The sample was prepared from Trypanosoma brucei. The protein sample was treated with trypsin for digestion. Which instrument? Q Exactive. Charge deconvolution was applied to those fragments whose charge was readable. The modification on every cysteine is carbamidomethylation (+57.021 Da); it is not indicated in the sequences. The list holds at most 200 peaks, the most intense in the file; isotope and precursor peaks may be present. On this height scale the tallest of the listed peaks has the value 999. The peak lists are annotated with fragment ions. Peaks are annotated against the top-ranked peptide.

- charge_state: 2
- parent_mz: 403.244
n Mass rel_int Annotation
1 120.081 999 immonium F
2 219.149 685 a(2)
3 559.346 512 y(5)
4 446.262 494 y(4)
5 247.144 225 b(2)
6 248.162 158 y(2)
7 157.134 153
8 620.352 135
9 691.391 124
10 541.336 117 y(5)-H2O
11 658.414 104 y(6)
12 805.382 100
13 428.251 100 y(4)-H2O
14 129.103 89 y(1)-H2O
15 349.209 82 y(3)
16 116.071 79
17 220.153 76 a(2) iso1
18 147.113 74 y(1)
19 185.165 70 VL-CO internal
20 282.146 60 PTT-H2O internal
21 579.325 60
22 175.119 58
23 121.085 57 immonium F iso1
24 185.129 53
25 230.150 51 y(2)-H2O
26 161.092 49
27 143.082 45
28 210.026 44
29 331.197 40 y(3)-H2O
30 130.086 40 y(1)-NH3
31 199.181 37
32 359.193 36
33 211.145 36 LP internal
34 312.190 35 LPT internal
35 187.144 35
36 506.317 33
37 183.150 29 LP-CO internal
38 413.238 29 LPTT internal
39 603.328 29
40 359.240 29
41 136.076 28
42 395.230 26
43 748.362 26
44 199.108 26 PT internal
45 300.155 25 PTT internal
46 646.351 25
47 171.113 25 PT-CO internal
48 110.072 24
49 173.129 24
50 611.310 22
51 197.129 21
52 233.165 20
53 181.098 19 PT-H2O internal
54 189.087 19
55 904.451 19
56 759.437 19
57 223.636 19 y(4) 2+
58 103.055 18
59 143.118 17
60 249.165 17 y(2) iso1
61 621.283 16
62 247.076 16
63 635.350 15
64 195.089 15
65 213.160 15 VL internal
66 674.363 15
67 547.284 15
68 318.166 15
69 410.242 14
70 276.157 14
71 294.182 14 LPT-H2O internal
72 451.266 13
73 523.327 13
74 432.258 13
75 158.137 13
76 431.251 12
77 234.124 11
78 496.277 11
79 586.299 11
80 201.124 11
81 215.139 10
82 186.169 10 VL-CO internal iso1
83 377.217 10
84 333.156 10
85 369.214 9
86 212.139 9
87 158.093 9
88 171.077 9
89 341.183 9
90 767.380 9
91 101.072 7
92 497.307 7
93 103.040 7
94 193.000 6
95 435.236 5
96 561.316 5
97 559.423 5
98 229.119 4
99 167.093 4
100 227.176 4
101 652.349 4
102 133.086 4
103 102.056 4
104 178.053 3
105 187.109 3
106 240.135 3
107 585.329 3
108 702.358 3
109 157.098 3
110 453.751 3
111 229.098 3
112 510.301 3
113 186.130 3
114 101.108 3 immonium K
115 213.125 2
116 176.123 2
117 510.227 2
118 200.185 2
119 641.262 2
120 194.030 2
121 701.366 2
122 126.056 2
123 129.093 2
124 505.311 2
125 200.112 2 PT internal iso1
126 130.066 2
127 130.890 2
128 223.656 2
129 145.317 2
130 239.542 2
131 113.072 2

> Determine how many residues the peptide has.
Length: 7 residues.

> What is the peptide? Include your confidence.
FVLPTTK
P(correct): 99%

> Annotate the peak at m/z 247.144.
What appears at m/z 247.144 is b(2), namely the first 2 residues (FV), charge 1+.